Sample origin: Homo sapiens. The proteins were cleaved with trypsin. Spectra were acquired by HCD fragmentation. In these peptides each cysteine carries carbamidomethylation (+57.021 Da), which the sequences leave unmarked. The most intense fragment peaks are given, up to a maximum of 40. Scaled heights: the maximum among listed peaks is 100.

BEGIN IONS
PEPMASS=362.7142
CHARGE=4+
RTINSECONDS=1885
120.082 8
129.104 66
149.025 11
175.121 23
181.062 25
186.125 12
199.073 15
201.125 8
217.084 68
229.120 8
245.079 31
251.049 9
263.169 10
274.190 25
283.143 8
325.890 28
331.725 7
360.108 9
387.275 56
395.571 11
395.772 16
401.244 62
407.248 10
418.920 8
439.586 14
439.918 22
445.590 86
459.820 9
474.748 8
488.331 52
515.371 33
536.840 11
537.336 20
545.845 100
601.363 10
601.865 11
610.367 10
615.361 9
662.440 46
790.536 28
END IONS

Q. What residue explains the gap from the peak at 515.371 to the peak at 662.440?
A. The gap comes to 147.069. The residue that fits is phenylalanine (F), residue mass 147.068.

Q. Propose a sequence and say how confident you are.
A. IDEDGKKFKIVR (confidence 99%)

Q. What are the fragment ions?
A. imm F 120.082, y1 175.121, int GK 186.125, a2 201.125, int DE-CO 217.084, b2 229.120, int DE 245.079, y2 274.190, y8^3+ 325.890, y5^2+ 331.725, int DED 360.108, y3 387.275, y6^2+ 395.772, y10^3+ 407.248, y11^3+ 445.590, y7^2+ 459.820, y8^2+ 488.331, y4 515.371, y9-H2O^2+ 536.840, y9-NH3^2+ 537.336, y9^2+ 545.845, y10-H2O^2+ 601.363, y10-H2O^2+ isotope 601.865, y10^2+ 610.367, y5 662.440, y6 790.536

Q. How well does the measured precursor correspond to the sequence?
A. The calculated m/z comes out at 362.7121, for an error of +5.7 ppm.

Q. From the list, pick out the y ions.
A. y1, y2, y3, y4, y5, y6, y7, y8, y9, y10 and y11.

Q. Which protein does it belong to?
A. Eukaryotic translation initiation factor 3 subunit G (EIF3G, O75821), residues 72 to 83.

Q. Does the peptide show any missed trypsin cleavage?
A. Cleavage did not occur after K6, K7 and K9; the total is 3.